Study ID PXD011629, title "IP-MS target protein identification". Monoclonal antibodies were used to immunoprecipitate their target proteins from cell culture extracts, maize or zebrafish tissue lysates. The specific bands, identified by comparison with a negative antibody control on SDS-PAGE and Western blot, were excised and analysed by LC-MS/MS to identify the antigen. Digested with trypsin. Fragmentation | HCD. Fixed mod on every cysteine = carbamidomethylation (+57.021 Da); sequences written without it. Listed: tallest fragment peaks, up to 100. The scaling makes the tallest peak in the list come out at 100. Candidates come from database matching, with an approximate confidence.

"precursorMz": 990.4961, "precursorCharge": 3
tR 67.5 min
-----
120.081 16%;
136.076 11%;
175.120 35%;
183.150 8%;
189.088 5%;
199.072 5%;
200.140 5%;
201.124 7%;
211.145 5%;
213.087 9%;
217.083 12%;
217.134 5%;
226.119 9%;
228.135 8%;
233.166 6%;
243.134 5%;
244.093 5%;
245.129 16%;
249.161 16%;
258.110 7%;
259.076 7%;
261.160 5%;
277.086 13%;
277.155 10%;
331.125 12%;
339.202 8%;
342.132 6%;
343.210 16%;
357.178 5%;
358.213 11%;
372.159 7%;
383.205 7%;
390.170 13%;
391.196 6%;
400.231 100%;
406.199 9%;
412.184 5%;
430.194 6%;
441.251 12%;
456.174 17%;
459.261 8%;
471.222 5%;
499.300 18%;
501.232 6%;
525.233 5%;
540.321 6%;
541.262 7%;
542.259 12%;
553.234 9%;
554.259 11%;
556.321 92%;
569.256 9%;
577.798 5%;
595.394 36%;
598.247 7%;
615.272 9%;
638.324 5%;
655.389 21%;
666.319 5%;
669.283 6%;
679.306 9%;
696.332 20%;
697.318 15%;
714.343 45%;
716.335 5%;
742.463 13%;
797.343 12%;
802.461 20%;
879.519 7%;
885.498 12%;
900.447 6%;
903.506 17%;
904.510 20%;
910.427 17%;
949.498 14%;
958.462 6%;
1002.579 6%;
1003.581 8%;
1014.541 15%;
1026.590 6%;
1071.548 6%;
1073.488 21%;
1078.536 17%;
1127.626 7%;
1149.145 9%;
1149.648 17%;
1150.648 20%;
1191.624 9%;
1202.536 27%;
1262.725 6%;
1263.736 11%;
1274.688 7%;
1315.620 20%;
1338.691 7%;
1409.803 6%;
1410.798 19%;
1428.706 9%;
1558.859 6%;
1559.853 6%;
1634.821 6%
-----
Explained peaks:
- 175.120: y1 +R
- 343.210: y3 +PA
- 400.231: y4 +G
- 499.300: y5 +V
- 556.321: y6 +G
- 655.389: y7 +V
- 802.461: y8 +F
- 949.498: y9 +M[+15.9949]
- 1078.536: y10 +E
- 1191.624: y11 +L
- 1338.691: y12 +F
- 430.194: b5
- 501.232: b6 +A
- 615.272: b7 +N
- 714.343: b8 +V
- 958.462: b10 +PF
- 1071.548: b11 +I
- 383.205: y4-NH3
- 885.498: y9-CH4SO
- 1014.541: y10-CH4SO
- 1127.626: y11-CH4SO
- 1274.688: y12-CH4SO
- 1634.821: y16-CH4SO
- 226.119: b3-H2O
- 412.184: b5-H2O
- 598.247: b7-NH3
- 696.332: b8-H2O
- 697.318: b8-NH3
- 201.124: int TV
- 217.134: int PF-CO
- 233.166: int FI-CO
- 243.134: int LE
- 245.129: int PF
- 258.110: int AGE
- 259.076: int EM[+15.9949]-H2O
- 261.160: int FI
- 277.086: int EM[+15.9949]
- 358.213: int PFI
- 372.159: int LEM[+15.9949]-H2O
- 390.170: int LEM[+15.9949]
- 459.261: int PFIT
- 120.081: Imm-F
First choice: ATAGEANVPFITVSGSEFLEM[+15.9949]FVGVGPAR [very strong]
Modified residues: oxidation on M21
Formula: C133H205N33O42S
Calculated monoisotopic mass: 2968.4641 Da
From protein: Mitochondrial inner membrane m-AAA protease component AFG3L2 (AFG3L2, Q9Y4W6)
Location: 360-388
Organism: Homo sapiens
Likely also present: SENLDNPIQTVSLGQSLFFHFPPLLR/3 at m/z 990.52, with b2 217.083, b3 331.125, y5 595.394, y6 742.463, y7 879.519, y8 1026.590, y13 1558.859